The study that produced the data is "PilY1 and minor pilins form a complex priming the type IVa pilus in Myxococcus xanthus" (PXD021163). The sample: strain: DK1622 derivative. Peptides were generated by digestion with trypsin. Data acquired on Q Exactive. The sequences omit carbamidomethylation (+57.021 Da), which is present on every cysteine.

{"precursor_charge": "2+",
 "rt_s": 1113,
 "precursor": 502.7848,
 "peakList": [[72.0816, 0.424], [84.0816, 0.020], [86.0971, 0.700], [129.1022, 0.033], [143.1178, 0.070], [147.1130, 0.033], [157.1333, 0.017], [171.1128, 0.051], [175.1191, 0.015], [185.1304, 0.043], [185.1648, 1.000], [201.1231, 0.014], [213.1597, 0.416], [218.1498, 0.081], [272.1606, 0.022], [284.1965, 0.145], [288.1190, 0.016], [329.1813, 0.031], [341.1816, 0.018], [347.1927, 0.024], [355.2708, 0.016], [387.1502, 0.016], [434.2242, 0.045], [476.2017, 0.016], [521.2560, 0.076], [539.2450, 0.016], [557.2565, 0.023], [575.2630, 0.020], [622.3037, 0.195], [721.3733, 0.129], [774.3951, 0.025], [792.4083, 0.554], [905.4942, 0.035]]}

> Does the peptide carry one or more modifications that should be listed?
Nope.

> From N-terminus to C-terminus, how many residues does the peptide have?
Residue count: 10.

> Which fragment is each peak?
| m/z | ion |
|---|---|
| 185.16 | a2+ |
| 86.10 | imm. L/I |
| 792.41 | y8+ |
| 72.08 | imm. V |
| 213.16 | b2+ |
| 622.30 | y6+ |
| 284.20 | b3+ |
| 721.37 | y7+ |
| 218.15 | y2+ |
| 521.26 | y5+ |
| 143.12 | int AV-CO |
| 171.11 | int AV |
| 434.22 | y4+ |
| 185.13 | int IA |
| 905.49 | y9+ |
| 147.11 | y1+ |
| 129.10 | y1-H2O+ |
| 329.18 | y3-H2O+ |
| 774.40 | y8-H2O+ |
| 347.19 | y3+ |
| 272.16 | int AVT |
| 84.08 | imm. K-NH3 |
| 157.13 | int IA-CO |
| 288.12 | int SEA |
| 201.12 | y2-NH3+ |

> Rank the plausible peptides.
VIAVTSSEAK
Match probability: 0.99

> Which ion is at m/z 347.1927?
m/z 347.1927 represents y3+, namely the last 3 residues (EAK), charge 1+.

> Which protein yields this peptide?
Oxidoreductase, zinc-binding dehydrogenase family (MXAN_4266, Q1D4I2), residues 194 to 203.